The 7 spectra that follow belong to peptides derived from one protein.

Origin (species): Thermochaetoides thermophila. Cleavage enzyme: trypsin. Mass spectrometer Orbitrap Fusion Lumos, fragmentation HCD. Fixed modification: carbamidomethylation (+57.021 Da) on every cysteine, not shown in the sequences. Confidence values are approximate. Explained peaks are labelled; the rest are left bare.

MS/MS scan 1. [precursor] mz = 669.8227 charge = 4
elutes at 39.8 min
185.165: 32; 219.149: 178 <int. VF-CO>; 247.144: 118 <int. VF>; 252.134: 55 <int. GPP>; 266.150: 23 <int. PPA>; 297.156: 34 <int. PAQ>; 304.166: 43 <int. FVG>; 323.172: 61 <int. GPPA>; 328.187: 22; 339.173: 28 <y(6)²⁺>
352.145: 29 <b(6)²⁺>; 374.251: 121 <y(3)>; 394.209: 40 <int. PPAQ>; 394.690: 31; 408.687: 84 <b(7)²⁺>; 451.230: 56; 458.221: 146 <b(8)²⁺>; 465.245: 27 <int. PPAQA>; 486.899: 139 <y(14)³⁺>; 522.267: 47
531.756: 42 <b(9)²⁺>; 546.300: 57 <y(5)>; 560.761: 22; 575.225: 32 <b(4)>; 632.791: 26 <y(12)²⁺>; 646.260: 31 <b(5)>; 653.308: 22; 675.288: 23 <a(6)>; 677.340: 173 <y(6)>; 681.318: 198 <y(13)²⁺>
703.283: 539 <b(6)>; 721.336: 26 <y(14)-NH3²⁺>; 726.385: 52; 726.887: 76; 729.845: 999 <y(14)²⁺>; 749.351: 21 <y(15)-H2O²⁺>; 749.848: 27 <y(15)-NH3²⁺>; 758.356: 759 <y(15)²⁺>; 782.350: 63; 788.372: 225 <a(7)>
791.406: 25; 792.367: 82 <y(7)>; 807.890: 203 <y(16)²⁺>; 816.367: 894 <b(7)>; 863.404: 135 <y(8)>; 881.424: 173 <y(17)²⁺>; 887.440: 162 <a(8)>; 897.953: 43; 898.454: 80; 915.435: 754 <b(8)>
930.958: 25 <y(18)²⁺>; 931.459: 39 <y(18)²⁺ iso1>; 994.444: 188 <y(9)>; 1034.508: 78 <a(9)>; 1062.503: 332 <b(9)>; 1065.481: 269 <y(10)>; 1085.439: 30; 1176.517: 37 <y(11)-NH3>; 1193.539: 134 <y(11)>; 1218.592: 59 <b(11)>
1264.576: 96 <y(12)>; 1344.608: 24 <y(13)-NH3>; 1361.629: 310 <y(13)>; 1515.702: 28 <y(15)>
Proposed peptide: RCEEAGIVFVGPPAQAMADMGDKAR (99%)

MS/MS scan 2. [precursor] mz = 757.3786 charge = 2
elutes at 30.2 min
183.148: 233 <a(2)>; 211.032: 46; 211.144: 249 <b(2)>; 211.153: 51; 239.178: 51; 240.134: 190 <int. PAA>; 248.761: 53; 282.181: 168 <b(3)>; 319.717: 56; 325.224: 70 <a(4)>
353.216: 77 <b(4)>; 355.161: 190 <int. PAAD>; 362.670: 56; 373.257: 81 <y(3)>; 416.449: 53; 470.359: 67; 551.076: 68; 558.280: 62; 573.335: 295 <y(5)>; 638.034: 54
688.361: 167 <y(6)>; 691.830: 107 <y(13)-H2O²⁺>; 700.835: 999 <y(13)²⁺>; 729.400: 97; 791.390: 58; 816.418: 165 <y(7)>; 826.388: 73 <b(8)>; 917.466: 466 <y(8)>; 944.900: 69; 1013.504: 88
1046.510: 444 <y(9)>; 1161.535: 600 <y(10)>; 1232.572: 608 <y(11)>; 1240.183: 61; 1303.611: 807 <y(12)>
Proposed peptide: LPAADETQDAEVVR (99%)

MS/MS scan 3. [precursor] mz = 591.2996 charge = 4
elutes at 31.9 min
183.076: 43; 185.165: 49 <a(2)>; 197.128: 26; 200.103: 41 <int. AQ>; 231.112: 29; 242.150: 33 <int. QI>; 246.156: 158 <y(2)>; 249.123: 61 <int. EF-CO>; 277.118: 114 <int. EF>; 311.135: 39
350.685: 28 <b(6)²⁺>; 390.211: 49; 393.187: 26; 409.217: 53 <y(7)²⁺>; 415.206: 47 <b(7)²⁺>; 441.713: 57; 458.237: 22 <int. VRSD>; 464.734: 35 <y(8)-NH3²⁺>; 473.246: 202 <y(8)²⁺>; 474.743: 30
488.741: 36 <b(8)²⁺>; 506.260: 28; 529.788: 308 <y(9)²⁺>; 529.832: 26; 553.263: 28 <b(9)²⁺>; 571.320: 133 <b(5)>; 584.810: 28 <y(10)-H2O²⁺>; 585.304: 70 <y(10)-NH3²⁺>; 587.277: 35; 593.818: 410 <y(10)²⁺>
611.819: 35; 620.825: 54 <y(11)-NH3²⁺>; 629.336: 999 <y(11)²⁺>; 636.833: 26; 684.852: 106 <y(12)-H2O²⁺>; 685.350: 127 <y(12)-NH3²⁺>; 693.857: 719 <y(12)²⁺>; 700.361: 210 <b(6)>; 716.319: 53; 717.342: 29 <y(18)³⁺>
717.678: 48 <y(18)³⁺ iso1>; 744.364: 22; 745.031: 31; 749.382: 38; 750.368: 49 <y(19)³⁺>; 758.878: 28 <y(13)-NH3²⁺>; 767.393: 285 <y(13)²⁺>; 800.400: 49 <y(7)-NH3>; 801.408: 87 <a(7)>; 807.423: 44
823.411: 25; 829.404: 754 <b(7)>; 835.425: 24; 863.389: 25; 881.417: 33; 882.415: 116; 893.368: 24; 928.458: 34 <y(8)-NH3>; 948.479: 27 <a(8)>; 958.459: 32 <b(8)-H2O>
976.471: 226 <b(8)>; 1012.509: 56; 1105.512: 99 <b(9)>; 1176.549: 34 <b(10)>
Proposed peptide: IVRSDEEFEAQIQSARQEAR (99%)

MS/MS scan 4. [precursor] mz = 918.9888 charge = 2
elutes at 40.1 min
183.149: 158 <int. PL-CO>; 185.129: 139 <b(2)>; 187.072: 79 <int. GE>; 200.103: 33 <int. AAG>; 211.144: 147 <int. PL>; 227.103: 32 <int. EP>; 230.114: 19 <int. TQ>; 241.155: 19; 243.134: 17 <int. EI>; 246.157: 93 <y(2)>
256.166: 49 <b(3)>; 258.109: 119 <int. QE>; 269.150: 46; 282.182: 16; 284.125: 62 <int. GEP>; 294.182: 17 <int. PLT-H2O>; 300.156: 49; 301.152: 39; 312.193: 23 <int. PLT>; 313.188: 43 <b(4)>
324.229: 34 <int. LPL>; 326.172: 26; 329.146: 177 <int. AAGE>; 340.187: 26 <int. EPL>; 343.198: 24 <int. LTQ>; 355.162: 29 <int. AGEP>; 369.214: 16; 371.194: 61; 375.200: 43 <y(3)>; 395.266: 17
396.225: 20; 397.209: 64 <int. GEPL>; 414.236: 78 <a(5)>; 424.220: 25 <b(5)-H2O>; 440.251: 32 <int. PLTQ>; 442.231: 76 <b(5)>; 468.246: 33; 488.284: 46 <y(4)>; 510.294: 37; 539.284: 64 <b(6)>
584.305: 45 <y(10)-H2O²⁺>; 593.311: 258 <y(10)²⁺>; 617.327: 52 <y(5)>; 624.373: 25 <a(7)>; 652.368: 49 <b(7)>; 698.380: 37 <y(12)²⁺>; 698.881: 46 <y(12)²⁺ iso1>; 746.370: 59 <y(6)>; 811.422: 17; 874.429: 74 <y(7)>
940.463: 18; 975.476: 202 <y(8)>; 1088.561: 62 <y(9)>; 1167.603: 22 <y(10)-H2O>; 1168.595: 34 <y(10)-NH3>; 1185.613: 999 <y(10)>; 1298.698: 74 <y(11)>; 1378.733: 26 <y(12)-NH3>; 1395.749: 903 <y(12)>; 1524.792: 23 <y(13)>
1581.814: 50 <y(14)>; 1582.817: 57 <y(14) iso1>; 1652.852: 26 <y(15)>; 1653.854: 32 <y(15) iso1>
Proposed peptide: IAAGEPLPLTQEEIEAR (99%)

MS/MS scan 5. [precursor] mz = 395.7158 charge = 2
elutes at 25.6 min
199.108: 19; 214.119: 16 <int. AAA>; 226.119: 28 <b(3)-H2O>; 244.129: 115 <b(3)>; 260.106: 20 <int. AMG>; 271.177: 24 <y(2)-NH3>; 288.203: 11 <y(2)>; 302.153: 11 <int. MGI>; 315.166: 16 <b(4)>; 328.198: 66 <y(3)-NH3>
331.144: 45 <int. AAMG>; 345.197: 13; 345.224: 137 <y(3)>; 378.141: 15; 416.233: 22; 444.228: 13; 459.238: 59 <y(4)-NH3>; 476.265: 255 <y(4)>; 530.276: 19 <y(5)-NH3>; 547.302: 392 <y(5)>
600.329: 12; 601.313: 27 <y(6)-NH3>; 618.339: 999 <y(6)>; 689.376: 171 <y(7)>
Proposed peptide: TAAAMGIR (99%)

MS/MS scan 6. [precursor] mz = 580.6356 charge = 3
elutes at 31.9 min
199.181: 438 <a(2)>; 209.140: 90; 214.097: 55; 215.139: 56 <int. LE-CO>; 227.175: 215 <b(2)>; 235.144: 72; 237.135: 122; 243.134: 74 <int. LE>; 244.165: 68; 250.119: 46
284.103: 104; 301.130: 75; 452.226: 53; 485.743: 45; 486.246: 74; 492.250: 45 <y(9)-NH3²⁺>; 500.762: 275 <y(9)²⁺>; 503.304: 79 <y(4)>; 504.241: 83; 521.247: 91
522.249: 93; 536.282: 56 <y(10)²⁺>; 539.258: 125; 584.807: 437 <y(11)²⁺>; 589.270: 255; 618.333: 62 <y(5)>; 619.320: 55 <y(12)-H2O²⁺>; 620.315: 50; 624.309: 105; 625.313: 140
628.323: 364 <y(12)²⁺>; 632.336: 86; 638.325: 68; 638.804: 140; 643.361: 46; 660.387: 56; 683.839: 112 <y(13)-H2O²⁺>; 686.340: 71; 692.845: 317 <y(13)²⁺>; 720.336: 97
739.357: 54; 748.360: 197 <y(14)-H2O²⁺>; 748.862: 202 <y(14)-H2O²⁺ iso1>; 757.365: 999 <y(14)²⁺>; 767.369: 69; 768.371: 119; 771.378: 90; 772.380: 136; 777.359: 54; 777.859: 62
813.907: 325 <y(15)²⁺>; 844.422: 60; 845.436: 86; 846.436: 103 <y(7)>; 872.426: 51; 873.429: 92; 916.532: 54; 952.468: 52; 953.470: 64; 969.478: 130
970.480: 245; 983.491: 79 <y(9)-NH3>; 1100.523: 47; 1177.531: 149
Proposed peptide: ILEESPAPGLDDATRR (99%)
Likely co-fragmented peptide: HVSQSVEPTFSQSFR [z=3] - b(2) 237.135, b(4) 452.226, b(5) 539.258, y(5) 624.309, b(6) 638.325, b(7) 767.369, y(6) 771.378, y(7) 872.426, y(8) 969.478

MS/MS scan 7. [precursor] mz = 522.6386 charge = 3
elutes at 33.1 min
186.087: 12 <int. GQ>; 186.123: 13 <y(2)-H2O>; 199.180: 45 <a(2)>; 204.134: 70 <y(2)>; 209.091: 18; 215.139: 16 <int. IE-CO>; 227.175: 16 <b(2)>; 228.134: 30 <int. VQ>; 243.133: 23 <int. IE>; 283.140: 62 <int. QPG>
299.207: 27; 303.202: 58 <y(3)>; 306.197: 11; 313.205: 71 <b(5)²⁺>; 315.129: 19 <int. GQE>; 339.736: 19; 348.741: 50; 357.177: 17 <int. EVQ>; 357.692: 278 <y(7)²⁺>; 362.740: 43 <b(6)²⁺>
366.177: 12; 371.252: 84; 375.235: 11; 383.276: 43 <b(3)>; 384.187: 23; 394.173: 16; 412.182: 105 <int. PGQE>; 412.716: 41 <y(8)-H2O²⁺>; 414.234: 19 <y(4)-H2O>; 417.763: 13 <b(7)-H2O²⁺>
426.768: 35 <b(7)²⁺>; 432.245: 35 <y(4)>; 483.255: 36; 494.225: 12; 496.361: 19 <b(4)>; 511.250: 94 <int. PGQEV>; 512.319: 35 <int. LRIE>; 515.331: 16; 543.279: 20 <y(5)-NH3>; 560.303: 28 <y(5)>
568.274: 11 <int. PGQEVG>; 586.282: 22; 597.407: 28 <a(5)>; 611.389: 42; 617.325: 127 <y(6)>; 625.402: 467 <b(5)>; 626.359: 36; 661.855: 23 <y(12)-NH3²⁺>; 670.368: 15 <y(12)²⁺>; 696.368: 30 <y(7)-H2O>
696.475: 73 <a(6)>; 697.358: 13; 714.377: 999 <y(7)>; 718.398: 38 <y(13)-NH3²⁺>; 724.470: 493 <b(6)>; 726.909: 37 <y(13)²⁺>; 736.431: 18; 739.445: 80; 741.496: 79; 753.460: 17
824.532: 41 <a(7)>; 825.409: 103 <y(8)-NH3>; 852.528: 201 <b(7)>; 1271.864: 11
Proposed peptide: ILRIEVQPGQEVGK (99%)

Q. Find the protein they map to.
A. Acetyl-CoA hydrolase (CTHT_0015140, G0S1X1, Chaetomium thermophilum).